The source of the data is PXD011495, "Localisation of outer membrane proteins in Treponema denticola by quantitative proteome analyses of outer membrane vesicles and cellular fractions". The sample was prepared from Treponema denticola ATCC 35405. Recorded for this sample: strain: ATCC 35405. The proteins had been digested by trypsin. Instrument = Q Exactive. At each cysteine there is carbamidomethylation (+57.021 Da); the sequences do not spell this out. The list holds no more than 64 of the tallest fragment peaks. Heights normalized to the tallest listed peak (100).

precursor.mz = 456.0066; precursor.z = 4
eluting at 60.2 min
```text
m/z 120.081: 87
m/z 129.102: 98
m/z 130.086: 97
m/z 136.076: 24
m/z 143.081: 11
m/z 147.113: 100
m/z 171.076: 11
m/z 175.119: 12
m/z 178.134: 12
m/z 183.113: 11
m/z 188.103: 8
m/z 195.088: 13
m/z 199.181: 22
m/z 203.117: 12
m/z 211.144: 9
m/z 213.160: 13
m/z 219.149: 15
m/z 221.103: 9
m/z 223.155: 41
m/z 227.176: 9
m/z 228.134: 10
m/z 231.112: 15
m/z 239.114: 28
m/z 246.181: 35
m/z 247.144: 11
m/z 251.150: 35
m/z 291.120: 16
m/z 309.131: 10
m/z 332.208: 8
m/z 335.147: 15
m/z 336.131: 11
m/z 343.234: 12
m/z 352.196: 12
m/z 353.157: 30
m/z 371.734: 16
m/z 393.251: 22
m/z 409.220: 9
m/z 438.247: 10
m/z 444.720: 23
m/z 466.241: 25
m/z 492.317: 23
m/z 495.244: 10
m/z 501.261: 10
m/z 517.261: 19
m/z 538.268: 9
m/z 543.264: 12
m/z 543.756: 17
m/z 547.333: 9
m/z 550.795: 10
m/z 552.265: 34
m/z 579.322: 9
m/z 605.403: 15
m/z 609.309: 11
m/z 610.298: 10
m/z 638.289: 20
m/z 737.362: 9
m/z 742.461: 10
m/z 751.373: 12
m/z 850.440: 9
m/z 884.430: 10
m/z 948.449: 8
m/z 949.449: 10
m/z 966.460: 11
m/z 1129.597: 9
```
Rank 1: INTHIINDGTHIVFVK - 99%
Mods: none
Chemical formula: C83H133N23O23
Calculated mass: 1819.9945 Da
Backbone bonds with an ion: 10 of 15
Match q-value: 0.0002
Protein match: BNR domain protein (TDE_2709, Q73J67)
Stretches of unproven order: I1-N2, T3-H4, N7-T10
Peak assignments:
120.081 → imm(F)
129.102 → y1-18
130.086 → y1-17
147.113 → y1
228.134 → b2
246.181 → y2
335.147 → internal NTH-18
352.196 → internal THI
353.157 → internal NTH
371.734 → y6^2
393.251 → y3
409.220 → internal GTHI
438.247 → a4
466.241 → b4
492.317 → y4
579.322 → b5
605.403 → y5
742.461 → y6
1129.597 → y10